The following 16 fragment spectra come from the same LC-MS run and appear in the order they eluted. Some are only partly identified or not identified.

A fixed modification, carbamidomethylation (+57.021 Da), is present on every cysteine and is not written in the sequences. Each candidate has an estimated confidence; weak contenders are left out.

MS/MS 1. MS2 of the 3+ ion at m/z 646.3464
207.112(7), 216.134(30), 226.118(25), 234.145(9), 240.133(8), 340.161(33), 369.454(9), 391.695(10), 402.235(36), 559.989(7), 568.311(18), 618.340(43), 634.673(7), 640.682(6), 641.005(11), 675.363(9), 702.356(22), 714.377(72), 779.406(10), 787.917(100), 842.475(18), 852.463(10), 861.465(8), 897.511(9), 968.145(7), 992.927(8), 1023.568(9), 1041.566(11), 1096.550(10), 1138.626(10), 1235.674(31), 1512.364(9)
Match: FSKPQNPPAQKPSQPASK (99%)
Modified residues: none
Error: +0.4 ppm
Bond coverage: 10 of 17
From protein: Mitochondrial import inner membrane translocase subunit TIM50 (CTHT_0074700, G0SI68)
Residues whose order the peaks leave open: F1-S2, P4-Q5, A9-Q10, P12-Q14, P15-A16, S17-K18
Ions assigned: {"207.11": "a2", "216.13": "y2-H2O", "226.12": "internal PQ", "234.15": "y2", "340.16": "internal PQN", "391.70": "b7-NH3++", "402.24": "y4", "568.31": "y16+++", "618.34": "y12++", "675.36": "y13++", "702.36": "b6", "714.38": "y7", "779.41": "y15-NH3++", "787.92": "y15++", "842.48": "y8", "1041.57": "y10", "1138.63": "y11", "1235.67": "y12"}

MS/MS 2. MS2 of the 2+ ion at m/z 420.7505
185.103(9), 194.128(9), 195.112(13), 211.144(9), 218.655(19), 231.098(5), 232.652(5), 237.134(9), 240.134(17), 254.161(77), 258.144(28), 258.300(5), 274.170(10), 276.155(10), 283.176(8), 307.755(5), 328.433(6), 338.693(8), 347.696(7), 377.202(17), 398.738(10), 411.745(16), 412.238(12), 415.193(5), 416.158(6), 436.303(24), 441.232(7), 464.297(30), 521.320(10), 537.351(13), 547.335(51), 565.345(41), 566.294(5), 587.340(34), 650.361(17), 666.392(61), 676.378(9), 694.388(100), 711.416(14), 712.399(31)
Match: PRPITEK (80%)
Ions assigned: {"211.14": "internal PI", "231.10": "internal TE", "232.65": "b4++", "237.13": "b2-NH3", "254.16": "b2", "258.14": "y2-H2O", "274.17": "b5-H2O++", "276.16": "y2", "283.18": "b5++", "338.69": "b6-H2O++", "347.70": "b6++", "377.20": "y3", "411.75": "parent-H2O++", "412.24": "parent-NH3++", "436.30": "a4", "441.23": "internal PITE", "464.30": "b4", "537.35": "a5", "547.34": "b5-H2O", "565.35": "b5", "587.34": "y5", "666.39": "a6", "676.38": "b6-H2O", "694.39": "b6"}

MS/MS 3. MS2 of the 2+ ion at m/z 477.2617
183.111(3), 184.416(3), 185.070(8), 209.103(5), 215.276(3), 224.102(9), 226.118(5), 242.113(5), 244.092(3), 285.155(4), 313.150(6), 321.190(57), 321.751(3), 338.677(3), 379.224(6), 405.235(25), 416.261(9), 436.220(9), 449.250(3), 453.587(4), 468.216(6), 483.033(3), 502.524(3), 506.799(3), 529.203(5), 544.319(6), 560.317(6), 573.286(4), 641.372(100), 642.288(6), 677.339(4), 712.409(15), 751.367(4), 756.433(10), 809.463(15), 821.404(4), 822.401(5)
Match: GSPAPQGALR (99%)
Modified residues: none
Error: -0.2 ppm
Bond coverage: 5 of 9
From protein: Dolichyl-phosphate-mannose--protein mannosyltransferase (CTHT_0059600, G0SET1)
Residues whose order the peaks leave open: G1-S2, G7-R10
Ions assigned: {"224.10": "b3-H2O", "226.12": "internal PQ", "242.11": "b3", "285.16": "a4", "313.15": "b4", "321.19": "y6++", "405.24": "y8++", "416.26": "y4", "544.32": "y5", "641.37": "y6", "712.41": "y7", "809.46": "y8"}

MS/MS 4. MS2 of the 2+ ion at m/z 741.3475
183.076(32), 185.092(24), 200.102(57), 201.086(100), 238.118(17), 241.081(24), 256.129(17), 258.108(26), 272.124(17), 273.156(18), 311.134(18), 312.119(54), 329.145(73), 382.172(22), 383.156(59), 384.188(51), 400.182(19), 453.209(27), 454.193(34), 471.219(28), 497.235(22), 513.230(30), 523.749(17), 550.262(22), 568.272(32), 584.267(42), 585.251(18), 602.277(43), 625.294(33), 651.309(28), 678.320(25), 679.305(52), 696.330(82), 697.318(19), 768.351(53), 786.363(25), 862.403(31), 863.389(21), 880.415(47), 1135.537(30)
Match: QAEAAAT[Dehydrated]APSPSAQEA (40%)
Ions assigned: {"183.08": "b2-NH3", "185.09": "internal PS", "200.10": "b2", "201.09": "y2-H2O", "238.12": "internal APS-H2O", "256.13": "internal APS", "258.11": "internal QE", "272.12": "internal AEA", "311.13": "b3-H2O", "312.12": "b3-NH3", "329.15": "b3", "382.17": "b4-H2O", "383.16": "b4-NH3", "384.19": "internal PSAQ", "400.18": "b4", "453.21": "b5-H2O", "454.19": "b5-NH3", "471.22": "b5", "513.23": "internal PSAQE", "568.27": "internal PSPSAQ", "584.27": "y6-H2O", "585.25": "y6-NH3", "602.28": "y6", "625.29": "b7", "678.32": "b8-H2O", "679.31": "b8-NH3", "696.33": "b8", "768.35": "y8-H2O", "786.36": "y8", "862.40": "b10-H2O", "863.39": "b10-NH3", "880.42": "b10", "1135.54": "b13"}

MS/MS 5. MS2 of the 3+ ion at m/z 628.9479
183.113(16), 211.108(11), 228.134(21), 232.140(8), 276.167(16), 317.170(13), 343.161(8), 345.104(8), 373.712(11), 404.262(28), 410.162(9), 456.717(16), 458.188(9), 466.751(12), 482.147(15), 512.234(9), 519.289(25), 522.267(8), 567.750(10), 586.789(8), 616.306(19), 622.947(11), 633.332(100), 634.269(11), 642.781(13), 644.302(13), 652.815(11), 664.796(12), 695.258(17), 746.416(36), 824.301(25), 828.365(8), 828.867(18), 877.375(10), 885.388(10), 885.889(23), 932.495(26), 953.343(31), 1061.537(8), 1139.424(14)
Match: LNDDVNEEWINDKTR + an aluminium ion in place of three protons (+23.958 Da) (site open) (90%)
From protein: NADH-ubiquinone oxidoreductase 78 kDa subunit, mitochondrial (CTHT_0005960, G0RYA1)
Ions assigned: {"211.11": "b2-NH3", "228.13": "b2", "276.17": "y2", "317.17": "y5++", "343.16": "b3", "345.10": "internal NDD", "373.71": "y6++", "404.26": "y3", "458.19": "b4", "466.75": "y7++", "482.15": "internal DVNE[Cation:Al]", "519.29": "y4", "522.27": "y8-H2O++", "616.31": "y5-NH3", "622.95": "parent-H2O+++", "633.33": "y5", "664.80": "y10++", "746.42": "y6", "824.30": "b7", "877.38": "y14-H2O++", "932.50": "y7", "953.34": "b8", "1061.54": "y8", "1139.42": "b9"}

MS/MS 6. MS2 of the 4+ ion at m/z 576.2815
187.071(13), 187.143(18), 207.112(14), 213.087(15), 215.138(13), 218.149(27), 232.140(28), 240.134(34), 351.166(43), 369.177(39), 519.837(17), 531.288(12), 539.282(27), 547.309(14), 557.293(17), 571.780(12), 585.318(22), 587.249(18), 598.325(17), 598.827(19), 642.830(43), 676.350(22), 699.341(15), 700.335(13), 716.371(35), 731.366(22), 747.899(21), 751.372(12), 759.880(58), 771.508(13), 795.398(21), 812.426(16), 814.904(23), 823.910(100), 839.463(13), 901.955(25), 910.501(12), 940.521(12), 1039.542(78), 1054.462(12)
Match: EKMESLEGLTDKQIEETVAK, carrying an aluminium ion in place of three protons (+23.958 Da) at an undetermined site (40%)
Ions assigned: {"218.15": "y2", "240.13": "b2-H2O", "351.17": "b6-NH3++", "547.31": "y5", "571.78": "parent-H2O++++", "587.25": "b5-H2O", "676.35": "y6", "700.34": "b6-H2O"}

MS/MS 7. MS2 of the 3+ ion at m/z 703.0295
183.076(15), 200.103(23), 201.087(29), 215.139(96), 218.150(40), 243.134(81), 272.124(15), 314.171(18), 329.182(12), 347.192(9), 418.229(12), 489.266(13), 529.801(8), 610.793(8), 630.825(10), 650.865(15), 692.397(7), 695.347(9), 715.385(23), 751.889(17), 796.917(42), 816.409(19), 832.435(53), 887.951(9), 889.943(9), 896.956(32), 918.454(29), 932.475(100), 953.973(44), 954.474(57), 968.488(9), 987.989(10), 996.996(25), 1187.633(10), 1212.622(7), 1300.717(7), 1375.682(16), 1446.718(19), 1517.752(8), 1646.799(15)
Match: LEAEAYELEQRTALAAEAK as its M+1 isotope (99%)
Modified residues: none
Bond coverage: 13 of 18
From protein: ATP synthase subunit 4 (CTHT_0003360, G0RZL3)
Residues whose order the peaks leave open: Q10-L14, A18-K19
Ions assigned: {"183.08": "internal EA-H2O", "201.09": "internal EA", "215.14": "a2", "218.15": "y2", "243.13": "b2", "272.12": "internal AEA", "314.17": "b3", "329.18": "y3-H2O", "347.19": "y3", "418.23": "y4", "489.27": "y5", "529.80": "y10++", "650.87": "y12++", "715.39": "y13++", "796.92": "y14++", "832.44": "y15++", "887.95": "y16-H2O++", "896.96": "y16++", "932.48": "y17++", "987.99": "y18-H2O++", "997.00": "y18++", "1187.63": "y11", "1300.72": "y12"}

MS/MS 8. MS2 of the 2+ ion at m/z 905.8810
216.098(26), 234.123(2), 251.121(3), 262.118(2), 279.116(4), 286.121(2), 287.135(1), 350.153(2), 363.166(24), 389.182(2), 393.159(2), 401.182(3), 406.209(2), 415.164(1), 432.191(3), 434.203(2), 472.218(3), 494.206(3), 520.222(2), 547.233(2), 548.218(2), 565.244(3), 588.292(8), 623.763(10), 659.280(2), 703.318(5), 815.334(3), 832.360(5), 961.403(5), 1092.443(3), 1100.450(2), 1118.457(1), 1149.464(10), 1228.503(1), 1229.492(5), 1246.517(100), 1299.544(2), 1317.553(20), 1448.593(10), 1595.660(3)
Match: TNFMAPGMEEDRPMGQ (99%)
Modified residues: none
Error: -0.5 ppm
Bond coverage: 11 of 15
From protein: NADH-ubiquinone oxidoreductase 78 kDa subunit, mitochondrial (CTHT_0005960, G0RYA1)
Residues whose order the peaks leave open: T1-N2, P13-Q16
Ions assigned: {"216.10": "b2", "234.12": "internal NF-CO", "251.12": "internal FM-CO", "262.12": "internal NF", "279.12": "internal FM", "286.12": "internal PGM", "350.15": "internal FMA", "363.17": "b3", "393.16": "internal NFM", "415.16": "y4-NH3", "432.19": "y4", "494.21": "b4", "547.23": "b5-H2O", "548.22": "b5-NH3", "565.24": "b5", "588.29": "y5", "623.76": "y11++", "659.28": "y12++", "703.32": "y6", "815.33": "y7-NH3", "832.36": "y7", "961.40": "y8", "1092.44": "y9", "1149.46": "y10", "1228.50": "y11-H2O", "1229.49": "y11-NH3", "1246.52": "y11", "1299.54": "y12-H2O", "1317.55": "y12", "1448.59": "y13", "1595.66": "y14"}

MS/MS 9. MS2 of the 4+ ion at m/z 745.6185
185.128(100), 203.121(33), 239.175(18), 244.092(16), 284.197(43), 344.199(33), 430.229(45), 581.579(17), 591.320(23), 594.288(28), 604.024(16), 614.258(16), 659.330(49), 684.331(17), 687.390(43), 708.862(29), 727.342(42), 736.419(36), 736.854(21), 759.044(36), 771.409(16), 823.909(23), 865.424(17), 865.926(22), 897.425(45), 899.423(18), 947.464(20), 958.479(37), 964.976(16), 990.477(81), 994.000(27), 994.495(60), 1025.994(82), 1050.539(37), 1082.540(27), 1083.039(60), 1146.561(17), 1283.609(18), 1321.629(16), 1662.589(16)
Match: IAVMGSEQLASVM[Oxidation]ETVGSGKGEN[Deamidated]GGLRER (85%)
Modified residues: oxidation on M13 and deamidation on N23
Error: +0.4 ppm
Bond coverage: 11 of 28
From protein: methylcrotonoyl-CoA carboxylase (CTHT_0013320, G0S1E6)
Residues whose order the peaks leave open: I1-A2, M4-E7, S11-V12, E14-T15, G17-N23, G24-R29
Ions assigned: {"185.13": "b2", "284.20": "b3", "344.20": "y6++", "659.33": "y13++", "684.33": "y20+++", "687.39": "y6", "708.86": "y14++", "823.91": "y16++", "865.42": "y17-CH4SO++", "865.93": "y17-CH4SO++ M+1", "897.43": "y17++", "899.42": "y26+++", "958.48": "y19-CH4SO++", "990.48": "y19++", "994.00": "y20-CH4SO++", "994.50": "y20-CH4SO++ M+1", "1025.99": "y20++", "1050.54": "y21-CH4SO++", "1082.54": "y21++", "1083.04": "y21++ M+1", "1146.56": "y22++"}

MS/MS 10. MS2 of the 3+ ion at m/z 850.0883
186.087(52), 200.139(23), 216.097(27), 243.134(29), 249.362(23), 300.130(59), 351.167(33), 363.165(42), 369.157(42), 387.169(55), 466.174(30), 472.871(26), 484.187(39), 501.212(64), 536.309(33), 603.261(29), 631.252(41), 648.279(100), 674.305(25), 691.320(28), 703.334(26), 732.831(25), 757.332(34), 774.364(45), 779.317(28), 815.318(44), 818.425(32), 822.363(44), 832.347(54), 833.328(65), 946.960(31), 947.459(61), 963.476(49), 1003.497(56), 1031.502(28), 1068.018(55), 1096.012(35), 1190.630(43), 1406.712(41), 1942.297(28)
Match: ANNLEIEEVETDVKNPSEEFLK as its M+1 isotope (90%)
Modified residues: none
Bond coverage: 9 of 21
From protein: Elongation factor 1-gamma-like protein (CTHT_0067860, G0SGX0)
Residues whose order the peaks leave open: A1-N2, E7-E10, T11-D12, V13-K14, N15-E18, E19-K22
Ions assigned: {"186.09": "b2", "300.13": "b3", "536.31": "y4", "946.96": "y16++", "947.46": "y16++ M+1", "963.48": "y8", "1003.50": "y17++", "1068.02": "y18++", "1190.63": "y10", "1406.71": "y12"}

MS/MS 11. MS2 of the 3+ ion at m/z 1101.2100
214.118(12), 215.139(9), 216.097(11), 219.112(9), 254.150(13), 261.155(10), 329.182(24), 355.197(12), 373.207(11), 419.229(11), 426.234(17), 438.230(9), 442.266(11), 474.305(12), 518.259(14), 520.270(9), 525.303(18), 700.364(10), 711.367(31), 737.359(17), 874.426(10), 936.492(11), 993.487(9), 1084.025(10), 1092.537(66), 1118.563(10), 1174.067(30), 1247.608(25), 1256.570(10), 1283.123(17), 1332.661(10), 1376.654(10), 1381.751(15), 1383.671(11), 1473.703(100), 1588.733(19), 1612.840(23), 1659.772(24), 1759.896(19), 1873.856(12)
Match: GTLTYTVAFYPTLNVADPEEEEKEEQKAK as its M+1 isotope (90%)
Modified residues: none
Bond coverage: 13 of 28
From protein: Putative lipid-binding protein (CTHT_0056130, G0SC68)
Residues whose order the peaks leave open: G1-T4, Y5-T6, A8-F9, P11-T12, L13-V15, E21-E25, Q26-K29
Ions assigned: {"214.12": "internal NV", "215.14": "internal TL", "219.11": "internal AF", "254.15": "b3-H2O", "329.18": "internal TLN", "355.20": "b4-H2O", "373.21": "b4", "419.23": "internal TVAF", "426.23": "internal PTLN", "474.31": "y4", "518.26": "b5-H2O", "525.30": "internal PTLNV", "737.36": "y12++", "936.49": "b9-H2O", "993.49": "y17++", "1084.03": "y19-NH3++", "1092.54": "y19++", "1118.56": "y9", "1174.07": "y20++", "1247.61": "y10", "1283.12": "y22++", "1332.66": "y23++", "1376.65": "y11", "1473.70": "y12", "1588.73": "y13", "1659.77": "y14"}

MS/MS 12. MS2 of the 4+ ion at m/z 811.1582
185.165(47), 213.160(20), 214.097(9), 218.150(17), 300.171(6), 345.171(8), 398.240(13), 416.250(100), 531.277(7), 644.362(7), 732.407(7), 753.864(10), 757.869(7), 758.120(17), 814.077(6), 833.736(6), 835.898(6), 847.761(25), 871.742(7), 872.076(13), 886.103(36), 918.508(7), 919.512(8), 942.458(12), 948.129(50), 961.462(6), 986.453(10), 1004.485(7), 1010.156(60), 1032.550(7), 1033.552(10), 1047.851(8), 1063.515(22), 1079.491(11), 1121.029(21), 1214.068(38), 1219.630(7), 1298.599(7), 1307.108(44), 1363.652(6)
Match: VLWWDTGLSRDQVEREFHDQVIDPTAK as its M+1 isotope (90%)
Modified residues: none
Bond coverage: 10 of 26
From protein: NADH dehydrogenase (Ubiquinone)-like protein (CTHT_0048740, G0SB35)
Residues whose order the peaks leave open: G7-V21, P24-T25, A26-K27
Ions assigned: {"185.17": "a2", "213.16": "b2", "218.15": "y2", "300.17": "internal LW", "398.24": "y4-H2O", "416.25": "y4", "531.28": "y5", "644.36": "y6", "757.87": "y25++++", "758.12": "y25++++ M+1", "814.08": "y21+++", "847.76": "y22+++", "886.10": "y23+++", "942.46": "b23+++", "948.13": "y24+++", "1010.16": "y25+++", "1047.85": "y26+++"}

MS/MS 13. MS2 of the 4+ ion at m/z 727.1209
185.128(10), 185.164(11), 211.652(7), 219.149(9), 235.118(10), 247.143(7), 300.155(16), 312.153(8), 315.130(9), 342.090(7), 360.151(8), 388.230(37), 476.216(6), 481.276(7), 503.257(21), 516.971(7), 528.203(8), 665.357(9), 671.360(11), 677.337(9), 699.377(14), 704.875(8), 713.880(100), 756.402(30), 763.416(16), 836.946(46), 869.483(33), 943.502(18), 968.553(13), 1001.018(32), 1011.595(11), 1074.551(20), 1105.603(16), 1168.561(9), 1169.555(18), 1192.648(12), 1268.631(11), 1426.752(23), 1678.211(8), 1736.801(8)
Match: GSNTGELVFDNVFVPHSHVLGPVN[Deamidated]GGVR (99%)
Modified residues: deamidation on N24
Error: +0.9 ppm
Bond coverage: 16 of 27
From protein: Isovaleryl-CoA dehydrogenase-like protein (CTHT_0013310, G0S1E5)
Residues whose order the peaks leave open: G1-T4, G5-V8, N11-V12, P22-V23, G25-R28
Ions assigned: {"219.15": "internal VF-CO", "235.12": "internal PH", "247.14": "internal VF", "300.16": "internal GEL", "312.15": "internal PVN[Deamidated]", "360.15": "b4", "388.23": "y4", "476.22": "internal VFDN", "503.26": "y5", "528.20": "b6-H2O", "665.36": "y13++", "671.36": "internal PHSHVL", "699.38": "y7", "704.88": "y14-H2O++", "713.88": "y14++", "756.40": "y8", "763.42": "y15++", "836.95": "y16++", "869.48": "y9", "943.50": "y18++", "968.55": "y10", "1001.02": "y19++", "1074.55": "y20++", "1105.60": "y11", "1192.65": "y12", "1426.75": "y14"}

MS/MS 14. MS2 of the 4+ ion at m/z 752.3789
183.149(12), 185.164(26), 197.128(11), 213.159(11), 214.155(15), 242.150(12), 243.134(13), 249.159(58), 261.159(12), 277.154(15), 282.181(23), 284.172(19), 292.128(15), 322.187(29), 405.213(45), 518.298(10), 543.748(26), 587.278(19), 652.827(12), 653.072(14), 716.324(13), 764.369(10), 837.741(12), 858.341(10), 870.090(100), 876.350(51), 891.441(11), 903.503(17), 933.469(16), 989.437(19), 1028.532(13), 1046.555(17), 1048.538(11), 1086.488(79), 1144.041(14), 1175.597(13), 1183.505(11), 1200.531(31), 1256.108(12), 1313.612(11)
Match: LYQIFLEKDATQIEINPLCETSDHK as its M+1 isotope (90%)
Modified residues: only the fixed ones
Bond coverage: 11 of 24
From protein: Succinate--CoA ligase [ADP-forming] subunit beta, mitochondrial (CTHT_0005390, G0RY46)
Residues whose order the peaks leave open: L1-Y2, F5-E14, T21-D23, H24-K25
Ions assigned: {"214.16": "internal QI-CO", "242.15": "internal QI", "243.13": "internal LE", "249.16": "a2", "261.16": "internal IF", "277.15": "b2", "284.17": "y2", "292.13": "internal YQ", "405.21": "b3", "518.30": "b4", "543.75": "y9++", "587.28": "y5", "716.32": "y6", "858.34": "y7-H2O", "876.35": "y7", "989.44": "y8", "1086.49": "y9", "1183.51": "y10-NH3", "1200.53": "y10", "1313.61": "y11"}

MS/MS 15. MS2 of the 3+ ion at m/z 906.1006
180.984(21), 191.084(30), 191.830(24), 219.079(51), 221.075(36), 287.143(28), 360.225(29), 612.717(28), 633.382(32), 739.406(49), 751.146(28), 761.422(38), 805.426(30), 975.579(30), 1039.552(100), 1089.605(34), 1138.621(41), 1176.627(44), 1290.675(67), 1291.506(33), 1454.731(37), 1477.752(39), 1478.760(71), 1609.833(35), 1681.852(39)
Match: SN[Deamidated]GSGTMSDVVAGVEWVATQHLENVK (60%)
Ions assigned: {"360.23": "y3", "739.41": "y6", "805.43": "y14++", "1039.55": "y9", "1138.62": "y10", "1609.83": "y14"}

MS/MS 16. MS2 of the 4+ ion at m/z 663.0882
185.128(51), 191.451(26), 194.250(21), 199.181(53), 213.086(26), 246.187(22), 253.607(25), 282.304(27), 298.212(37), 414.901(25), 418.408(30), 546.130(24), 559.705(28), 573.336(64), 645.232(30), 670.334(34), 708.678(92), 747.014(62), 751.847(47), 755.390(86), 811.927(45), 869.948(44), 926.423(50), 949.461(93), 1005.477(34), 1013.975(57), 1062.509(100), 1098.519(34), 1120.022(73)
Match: none found

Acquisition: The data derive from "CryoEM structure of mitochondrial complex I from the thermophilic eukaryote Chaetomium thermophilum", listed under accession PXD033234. Organism(s): Thermochaetoides thermophila. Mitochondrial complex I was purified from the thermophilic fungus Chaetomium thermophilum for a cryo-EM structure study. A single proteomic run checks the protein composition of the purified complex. Purified complex I reduced with TCEP, alkylated with IAA, digested on S-Trap, C18 desalted; nanoLC on 50 cm C18 column, 45 min gradient, Orbitrap Fusion Lumos data-dependent HCD. Experimental condition: material: purified mitochondrial complex I. Proteins were subjected to digestion with trypsin. The spectra come from Orbitrap Fusion Lumos, and fragmentation was by HCD.